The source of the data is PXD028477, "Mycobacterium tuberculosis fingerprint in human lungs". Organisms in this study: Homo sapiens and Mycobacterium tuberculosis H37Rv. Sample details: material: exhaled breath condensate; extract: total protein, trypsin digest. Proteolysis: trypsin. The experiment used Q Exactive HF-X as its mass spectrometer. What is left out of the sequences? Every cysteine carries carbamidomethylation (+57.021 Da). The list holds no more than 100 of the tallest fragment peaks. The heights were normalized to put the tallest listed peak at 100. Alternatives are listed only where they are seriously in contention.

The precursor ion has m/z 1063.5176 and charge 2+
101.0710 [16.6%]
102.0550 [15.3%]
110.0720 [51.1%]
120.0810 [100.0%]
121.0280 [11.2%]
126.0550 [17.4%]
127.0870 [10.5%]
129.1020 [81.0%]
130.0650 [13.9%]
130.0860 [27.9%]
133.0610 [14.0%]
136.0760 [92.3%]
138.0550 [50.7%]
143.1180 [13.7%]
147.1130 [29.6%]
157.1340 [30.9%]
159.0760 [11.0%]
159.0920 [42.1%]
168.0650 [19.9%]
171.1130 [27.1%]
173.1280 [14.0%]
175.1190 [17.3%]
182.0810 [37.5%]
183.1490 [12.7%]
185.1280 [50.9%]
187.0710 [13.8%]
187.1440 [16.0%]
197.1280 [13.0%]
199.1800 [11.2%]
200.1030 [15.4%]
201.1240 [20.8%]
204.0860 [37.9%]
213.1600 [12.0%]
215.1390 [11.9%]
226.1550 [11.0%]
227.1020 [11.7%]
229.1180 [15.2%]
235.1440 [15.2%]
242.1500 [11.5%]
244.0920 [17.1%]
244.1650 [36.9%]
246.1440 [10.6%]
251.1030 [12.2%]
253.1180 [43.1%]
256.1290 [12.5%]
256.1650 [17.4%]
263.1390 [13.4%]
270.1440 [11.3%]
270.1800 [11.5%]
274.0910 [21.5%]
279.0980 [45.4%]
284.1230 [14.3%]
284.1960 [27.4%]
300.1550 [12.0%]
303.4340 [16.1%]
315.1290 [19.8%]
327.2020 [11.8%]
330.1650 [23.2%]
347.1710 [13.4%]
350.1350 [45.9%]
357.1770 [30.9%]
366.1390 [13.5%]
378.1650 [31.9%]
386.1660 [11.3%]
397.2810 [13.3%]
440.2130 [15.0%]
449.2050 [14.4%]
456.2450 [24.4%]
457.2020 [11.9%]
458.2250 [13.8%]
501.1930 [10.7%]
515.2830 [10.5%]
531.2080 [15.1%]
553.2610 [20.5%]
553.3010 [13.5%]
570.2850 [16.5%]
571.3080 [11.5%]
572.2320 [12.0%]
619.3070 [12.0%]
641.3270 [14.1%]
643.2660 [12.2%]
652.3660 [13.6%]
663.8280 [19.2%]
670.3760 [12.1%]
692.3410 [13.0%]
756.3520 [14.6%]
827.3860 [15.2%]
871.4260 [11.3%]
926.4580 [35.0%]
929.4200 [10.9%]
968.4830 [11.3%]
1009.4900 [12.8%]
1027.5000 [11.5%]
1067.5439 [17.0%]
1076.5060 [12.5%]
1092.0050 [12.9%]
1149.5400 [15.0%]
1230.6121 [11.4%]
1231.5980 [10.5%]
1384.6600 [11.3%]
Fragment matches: 182.0810 -> y1 +Y, 253.1180 -> y2 +A, 531.2080 -> y4 +YD, 871.4260 -> y8, 185.1280 -> b2 +AI, 256.1650 -> b3 +A, 327.2020 -> b4 +A, 570.2850 -> b6 +NE, 641.3270 -> b7 +A, 756.3520 -> b8 +D, 827.3860 -> b9 +A, 926.4580 -> b10 +V, 1027.5000 -> b11 +T, 350.1350 -> y3-H2O, 553.2610 -> b6-NH3, 1009.4900 -> b11-H2O, 157.1340 -> a2, 242.1500 -> internal AGL, 244.0920 -> internal DAG, 270.1800 -> internal GLV, 300.1550 -> internal LDA, 315.1290 -> internal ANE, 330.1650 -> internal TLD, 357.1770 -> internal ADAV, 378.1650 -> internal VYD, 386.1660 -> internal AANE, 449.2050 -> internal VYDA, 102.0550 -> imm. E, 136.0760 -> imm. Y
Candidates, best first:
1. AIAANEADAVTLDAGLVYDAY	secure, 99%
Mods: none; Elemental formula: C94H144N22O34; Intensity explained: 34%; Bonds covered: 13 of 20; Source protein: Serotransferrin (TF, P02787); Termini: one end was not made by the enzyme